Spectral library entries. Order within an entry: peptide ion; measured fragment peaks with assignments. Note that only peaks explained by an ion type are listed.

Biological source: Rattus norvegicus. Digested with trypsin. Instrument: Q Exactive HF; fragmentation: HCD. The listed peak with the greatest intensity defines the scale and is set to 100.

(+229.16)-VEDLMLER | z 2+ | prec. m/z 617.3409
102.055	13	imm. E
104.053	15	imm. M
175.119	80	y_1
230.170	100	cleaved tag
573.310	41	b_3
686.391	26	b_4
776.388	13	y_6
789.434	14	a_5
817.434	32	b_5
905.427	16	y_7
930.511	18	b_6
1059.549	20	b_7
How sure: high